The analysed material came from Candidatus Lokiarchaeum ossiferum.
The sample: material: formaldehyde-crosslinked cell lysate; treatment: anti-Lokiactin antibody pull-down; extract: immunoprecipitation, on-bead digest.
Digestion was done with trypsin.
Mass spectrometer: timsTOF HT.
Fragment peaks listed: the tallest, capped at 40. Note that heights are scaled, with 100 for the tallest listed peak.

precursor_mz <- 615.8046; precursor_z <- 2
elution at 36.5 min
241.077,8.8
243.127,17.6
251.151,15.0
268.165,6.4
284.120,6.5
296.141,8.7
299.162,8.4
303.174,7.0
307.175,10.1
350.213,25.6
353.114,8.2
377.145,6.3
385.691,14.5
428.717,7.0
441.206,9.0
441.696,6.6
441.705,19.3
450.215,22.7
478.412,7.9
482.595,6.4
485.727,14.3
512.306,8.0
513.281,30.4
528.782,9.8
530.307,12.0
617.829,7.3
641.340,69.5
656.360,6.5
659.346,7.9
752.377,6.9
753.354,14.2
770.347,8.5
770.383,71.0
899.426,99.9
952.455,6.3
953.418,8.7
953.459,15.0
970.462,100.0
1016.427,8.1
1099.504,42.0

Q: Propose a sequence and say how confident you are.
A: HLVYQEEAEL [0.99]

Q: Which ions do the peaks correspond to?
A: b8 at 970.46 | b7 at 899.43 | b6 at 770.38 | b5 at 641.34 | b9 at 1099.50 | b4 at 513.28 | b7^2 at 450.22 | b7-NH3^2 at 441.71 | b2 at 251.15 | b6^2 at 385.69 | b6-NH3 at 753.35 | b7-H2O^2 at 441.21 | b6-H2O at 752.38 | b8-H2O at 952.46